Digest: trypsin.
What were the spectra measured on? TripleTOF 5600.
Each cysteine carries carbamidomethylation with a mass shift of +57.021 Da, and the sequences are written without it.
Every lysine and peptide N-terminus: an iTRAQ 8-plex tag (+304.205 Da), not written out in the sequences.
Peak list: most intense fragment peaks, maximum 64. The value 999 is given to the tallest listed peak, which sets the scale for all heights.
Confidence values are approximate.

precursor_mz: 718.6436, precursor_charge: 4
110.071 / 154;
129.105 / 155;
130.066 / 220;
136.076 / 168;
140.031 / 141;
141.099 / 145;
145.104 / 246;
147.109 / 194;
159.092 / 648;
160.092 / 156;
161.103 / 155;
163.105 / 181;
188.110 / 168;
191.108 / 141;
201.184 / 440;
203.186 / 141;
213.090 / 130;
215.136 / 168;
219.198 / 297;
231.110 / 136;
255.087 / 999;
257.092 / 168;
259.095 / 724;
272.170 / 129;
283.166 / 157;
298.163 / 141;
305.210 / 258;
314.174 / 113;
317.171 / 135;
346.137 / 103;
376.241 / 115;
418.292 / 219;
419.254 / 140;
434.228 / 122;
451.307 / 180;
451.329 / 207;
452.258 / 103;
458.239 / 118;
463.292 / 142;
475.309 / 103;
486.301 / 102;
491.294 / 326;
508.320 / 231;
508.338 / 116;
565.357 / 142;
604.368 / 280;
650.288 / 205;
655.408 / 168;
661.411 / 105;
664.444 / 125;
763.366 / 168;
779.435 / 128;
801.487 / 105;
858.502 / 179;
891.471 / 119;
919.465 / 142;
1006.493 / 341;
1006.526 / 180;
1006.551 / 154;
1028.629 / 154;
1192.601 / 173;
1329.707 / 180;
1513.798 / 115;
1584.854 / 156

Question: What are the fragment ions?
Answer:
y1 +K: 451.307
y2 +G: 508.338
y3 +F: 655.408
b1 +I: 418.292
b2 +F: 565.357
b3 +V: 664.444
b4 +H: 801.487
b5 +G: 858.502
b6++ +L: 486.301
b7 +G: 1028.629
b9 +WD: 1329.707
b11-H2O: 1513.798
b12-H2O: 1584.854
immonium H: 110.071
immonium W: 159.092
intact tag: 305.210

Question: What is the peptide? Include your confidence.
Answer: IFVHGLGWDTTAETLTAVFGK
Reliability: confident
Alternatives: -

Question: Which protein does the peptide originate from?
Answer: RRM domain-containing protein (Ahy_A07g031546, A0A445C4D6), residues 178 to 198.